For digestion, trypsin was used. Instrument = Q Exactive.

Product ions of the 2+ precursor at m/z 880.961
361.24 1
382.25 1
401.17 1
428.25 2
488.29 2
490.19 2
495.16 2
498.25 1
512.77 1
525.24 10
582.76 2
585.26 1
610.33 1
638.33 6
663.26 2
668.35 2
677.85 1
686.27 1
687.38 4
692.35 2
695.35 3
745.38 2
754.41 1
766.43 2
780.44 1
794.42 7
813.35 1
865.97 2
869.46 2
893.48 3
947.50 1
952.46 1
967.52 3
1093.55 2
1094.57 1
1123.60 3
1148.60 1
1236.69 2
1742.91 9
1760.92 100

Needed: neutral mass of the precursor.
1759.907 Da; that is (m/z − 1.00728) times 2.

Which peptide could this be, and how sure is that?
[Gln->pyro-Glu]-QLYHLGVVEAYSGLTK (confidence 99%)

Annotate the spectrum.
361.24  y3
525.24  b4
610.33  y12-NH3++
638.33  b5
668.35  y6
687.38  y13++
695.35  b6
766.43  a7
794.42  b7
893.48  b8
967.52  y9
1093.55  b10
1123.60  y11
1236.69  y12
1760.92  precursor